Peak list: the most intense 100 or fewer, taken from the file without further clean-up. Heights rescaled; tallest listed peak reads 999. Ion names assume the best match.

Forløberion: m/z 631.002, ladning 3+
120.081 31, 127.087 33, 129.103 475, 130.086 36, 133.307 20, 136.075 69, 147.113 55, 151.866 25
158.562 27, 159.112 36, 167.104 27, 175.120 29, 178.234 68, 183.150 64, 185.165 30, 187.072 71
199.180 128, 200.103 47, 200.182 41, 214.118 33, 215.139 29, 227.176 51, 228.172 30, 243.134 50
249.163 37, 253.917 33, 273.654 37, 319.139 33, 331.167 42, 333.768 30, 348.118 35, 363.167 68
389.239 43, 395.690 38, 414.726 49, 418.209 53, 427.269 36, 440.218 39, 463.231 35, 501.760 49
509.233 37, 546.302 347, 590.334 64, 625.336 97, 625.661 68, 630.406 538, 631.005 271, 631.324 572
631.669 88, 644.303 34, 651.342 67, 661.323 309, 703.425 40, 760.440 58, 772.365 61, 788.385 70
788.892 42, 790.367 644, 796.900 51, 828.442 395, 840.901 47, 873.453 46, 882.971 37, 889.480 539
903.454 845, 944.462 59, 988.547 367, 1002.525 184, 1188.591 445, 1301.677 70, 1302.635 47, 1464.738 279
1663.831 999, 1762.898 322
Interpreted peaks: 147.11 y1 +K; 546.30 y4 +QRD; 273.65 y4²⁺; 661.32 y5 +D; 331.17 y5²⁺; 790.37 y6 +E; 395.69 y6²⁺; 903.45 y7 +L; 1002.53 y8 +V; 501.76 y8²⁺; 1188.59 y10 +GE; 1301.68 y11 +L; 651.34 y11²⁺; 1464.74 y12 +Y; 796.90 y13²⁺ +Q; 1663.83 y14 +A; 1762.90 y15 +V; 228.17 b2 +KV; 427.27 b4 +AQ; 590.33 b5 +Y; 703.43 b6 +L; 760.44 b7 +G; 889.48 b8 +E; 988.55 b9 +V; 129.10 y1-H2O; 130.09 y1-NH3; 644.30 y5-NH3; 772.37 y6-H2O; 788.39 y13-NH3²⁺; 873.45 y15-NH3²⁺; 625.34 precursor-NH3³⁺; 631.01 precursor³⁺; 187.07 internal GE; 200.10 internal AQ; 215.14 internal LE-CO; 243.13 internal LE; 363.17 internal AQY; 136.08 imm(Y); 788.89 y13-NH3²⁺ isotope
Best candidate: KVAQYLGEVLEDQRDK - 99%
PTMs: none
Calculated monoisotopic mass: 1889.9847 Da
Bonds covered: 13 of 15
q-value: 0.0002
Neutral mass: 1889.984 Da

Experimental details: The study's record names Spodoptera frugiperda and Trichoplusia ni. Sample details: strain: High Five; material: cells; extract: tryptic peptides, high pH reversed-phase prefractionated; method: MaxQuant Andromeda peak list, HCD FTMS. Enzyme used for proteolysis: trypsin. Fragment m/z values are singly charged equivalents where a charge could be assigned, and as recorded otherwise.